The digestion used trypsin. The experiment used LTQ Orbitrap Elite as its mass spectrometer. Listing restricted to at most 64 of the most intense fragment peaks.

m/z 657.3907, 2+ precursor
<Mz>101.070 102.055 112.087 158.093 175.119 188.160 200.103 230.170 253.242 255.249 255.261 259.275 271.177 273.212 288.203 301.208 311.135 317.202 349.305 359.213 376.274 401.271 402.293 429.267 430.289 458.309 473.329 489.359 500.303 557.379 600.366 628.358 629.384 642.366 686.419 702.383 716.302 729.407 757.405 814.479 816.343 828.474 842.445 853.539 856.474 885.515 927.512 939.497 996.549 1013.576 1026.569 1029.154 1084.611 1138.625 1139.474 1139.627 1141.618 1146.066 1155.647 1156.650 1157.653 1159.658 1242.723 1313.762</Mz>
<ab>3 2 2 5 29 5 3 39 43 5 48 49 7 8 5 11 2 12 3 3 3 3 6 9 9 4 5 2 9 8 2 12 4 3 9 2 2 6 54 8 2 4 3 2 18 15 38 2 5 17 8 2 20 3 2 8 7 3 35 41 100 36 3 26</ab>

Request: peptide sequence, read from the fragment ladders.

Converting the precursor at m/z 657.3907 (2+) to neutral mass gives 1312.767 Da.

Here is the y series, read from the C-terminus and starting from water plus a proton (19.018):
y1 175.119: +156.101 = R
y2 288.203: +113.084 = L/I
y4 458.309: +170.106 = a gap consistent with A + V, or G + L/I
y5 557.379: +99.070 = V
y6 686.419: +129.040 = E
y7 814.479: +128.060 = Q
y8 885.515: +71.036 = A
y9 1013.576: +128.061 = Q
Gap from the last y ion to MH+: 300.20 = A with the terminal +229.16

The b ions, taken from the N-terminus, build up from a proton (1.007):
b1 301.208: +300.201 = A with the terminal +229.16
b2 429.267: +128.059 = Q
b3 500.303: +71.036 = A
b4 628.358: +128.055 = Q
b5 757.405: +129.047 = E
b6 856.474: +99.069 = V
b7 927.512: +71.038 = A
MH+ - H2O - last b ion: 368.25 = unidentified residues

b 927.512 plus y 288.203 differs from the neutral mass plus two protons by 99.07 = V

Peptide matched to the spectrum: [TMT6plex]-AQAQEVAVLR, computed mass 1312.767 Da. The masses do not tell L from I, so that choice is not read from the ladders.

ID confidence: 99%
Marked peaks: y1 = 175.119 | y2 = 288.203 | y4 = 458.309 | y5 = 557.379 | y6 = 686.419 | y7 = 814.479 | y8 = 885.515 | y9 = 1013.576 | b1 = 301.208 | b2 = 429.267 | b3 = 500.303 | b4 = 628.358 | b5 = 757.405 | b6 = 856.474 | b7 = 927.512 | y1-NH3 = 158.093 | y2-NH3 = 271.177 | y9-NH3 = 996.549 | a1 = 273.212 | a2 = 401.271 | a4 = 600.366 | a5 = 729.407 | a6 = 828.474 | imm. Q = 101.070 | imm. E = 102.055 | imm. R-NH3 = 112.087 | tag ion = 230.170